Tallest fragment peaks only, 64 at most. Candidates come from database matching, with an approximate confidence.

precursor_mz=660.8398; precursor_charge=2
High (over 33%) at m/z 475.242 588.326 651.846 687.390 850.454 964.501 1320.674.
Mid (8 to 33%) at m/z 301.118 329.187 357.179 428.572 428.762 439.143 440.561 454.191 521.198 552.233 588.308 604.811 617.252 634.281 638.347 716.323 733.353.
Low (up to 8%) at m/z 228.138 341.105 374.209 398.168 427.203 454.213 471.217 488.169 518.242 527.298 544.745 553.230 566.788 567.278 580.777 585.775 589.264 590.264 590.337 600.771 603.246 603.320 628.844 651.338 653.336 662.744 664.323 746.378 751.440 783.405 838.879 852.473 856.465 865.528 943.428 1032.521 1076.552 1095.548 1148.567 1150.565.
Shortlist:
* LGGENYVLWGGR (0.99)
Modifications: none; Formula: C60H89N17O17; Bonds covered: 8 of 11; Protein match: Xylose isomerase (xylA, Q57EI4); Order not fixed by the main ion series: L1-G2, G10-R12
Peak labels:
475.242	y4
588.326	y5 +L
687.390	y6 +V
850.454	y7 +Y
964.501	y8 +N
1150.565	y10 +GE
228.138	b3 +LGG
357.179	b4 +E
471.217	b5 +N
634.281	b6 +Y
733.353	b7 +V
1032.521	b9 +LW
566.788	y10-H2O²⁺
567.278	y10-NH3²⁺
454.191	b5-NH3
617.252	b6-NH3
716.323	b7-NH3
651.846	prec-H2O²⁺
1320.674	prec

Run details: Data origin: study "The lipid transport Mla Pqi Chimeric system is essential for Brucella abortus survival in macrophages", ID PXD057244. The sample was obtained from Brucella abortus. Sample details: material: cell lysate; extract: Strep-tag affinity pull-down of MpcA (MagStrep XT beads). Protease for the digest: trypsin. For these measurements the instrument was timsTOF Pro.